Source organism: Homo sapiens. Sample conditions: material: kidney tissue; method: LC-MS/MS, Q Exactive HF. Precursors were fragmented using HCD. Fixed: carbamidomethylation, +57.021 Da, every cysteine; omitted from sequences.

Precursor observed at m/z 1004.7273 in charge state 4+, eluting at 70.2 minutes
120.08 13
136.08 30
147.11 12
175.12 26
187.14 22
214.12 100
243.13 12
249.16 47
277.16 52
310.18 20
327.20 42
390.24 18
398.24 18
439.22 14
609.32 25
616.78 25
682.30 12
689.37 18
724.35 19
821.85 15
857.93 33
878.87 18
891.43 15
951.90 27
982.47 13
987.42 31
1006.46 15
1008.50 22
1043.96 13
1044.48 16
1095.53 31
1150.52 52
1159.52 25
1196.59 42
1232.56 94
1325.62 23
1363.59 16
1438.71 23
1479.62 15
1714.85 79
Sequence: (carb)-LVATNLFGRGMDIERVNIAFNYDMPEDSDTYLHR, probable
Chemical formula: C175H267N49O56S2
Calculated monoisotopic mass: 4014.8993 Da
Error: -4.8 ppm
Intensity explained: 39%
Observed mass: 4014.880 Da
Order not shown by the fragments: L1-A3, T4-R15, V16-N17, F20-D23, P25-E26, S28-D29, T30-H33
Interpreted peaks: y1 (175.12) | y5 (689.37) | y7 (891.43) | y8 (1006.46) | y10 (1232.56) | y10++ (616.78) | y11 (1363.59) | y11++ (682.30) | y15++ (951.90) | y16++ (987.42) | y17++ (1043.96) | y19++ (1150.52) | b3 (327.20) | internal-VNIA (398.24) | Imm-F (120.08) | Imm-Y (136.08)